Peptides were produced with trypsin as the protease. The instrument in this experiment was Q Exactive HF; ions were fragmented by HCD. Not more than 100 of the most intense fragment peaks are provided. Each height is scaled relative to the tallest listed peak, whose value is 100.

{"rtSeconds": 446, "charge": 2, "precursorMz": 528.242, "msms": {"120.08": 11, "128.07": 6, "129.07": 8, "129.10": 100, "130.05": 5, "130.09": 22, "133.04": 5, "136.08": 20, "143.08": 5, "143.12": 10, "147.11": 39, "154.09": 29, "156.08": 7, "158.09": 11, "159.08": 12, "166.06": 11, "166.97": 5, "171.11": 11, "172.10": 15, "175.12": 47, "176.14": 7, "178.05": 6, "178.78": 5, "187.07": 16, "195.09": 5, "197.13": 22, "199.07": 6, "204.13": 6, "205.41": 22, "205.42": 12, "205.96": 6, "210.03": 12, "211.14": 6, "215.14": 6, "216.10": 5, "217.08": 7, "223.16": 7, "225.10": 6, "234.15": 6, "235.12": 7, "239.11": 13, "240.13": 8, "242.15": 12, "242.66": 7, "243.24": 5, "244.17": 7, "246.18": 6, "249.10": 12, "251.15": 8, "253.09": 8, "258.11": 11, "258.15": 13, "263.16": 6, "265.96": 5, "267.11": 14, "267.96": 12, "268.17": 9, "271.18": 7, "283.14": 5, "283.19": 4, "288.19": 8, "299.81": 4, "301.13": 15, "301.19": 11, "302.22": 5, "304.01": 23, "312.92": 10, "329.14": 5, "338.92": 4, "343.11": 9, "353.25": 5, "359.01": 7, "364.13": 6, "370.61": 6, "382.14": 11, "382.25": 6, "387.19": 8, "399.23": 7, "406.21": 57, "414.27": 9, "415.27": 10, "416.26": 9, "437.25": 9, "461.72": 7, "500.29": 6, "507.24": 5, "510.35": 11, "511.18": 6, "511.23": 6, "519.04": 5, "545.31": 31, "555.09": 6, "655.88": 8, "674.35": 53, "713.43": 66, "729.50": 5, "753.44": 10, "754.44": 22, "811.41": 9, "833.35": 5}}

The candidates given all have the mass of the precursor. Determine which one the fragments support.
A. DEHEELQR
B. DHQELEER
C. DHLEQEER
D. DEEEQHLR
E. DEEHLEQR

(A)

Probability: 0.95
Fragment annotation: {"158.09": "y1-NH3", "175.12": "y1", "217.08": "a2", "364.13": "b3-H2O", "382.14": "b3", "399.23": "y3-NH3", "406.21": "y6++", "416.26": "y3", "461.72": "y7-H2O++", "511.18": "b4", "545.31": "y4", "674.35": "y5", "811.41": "y6"}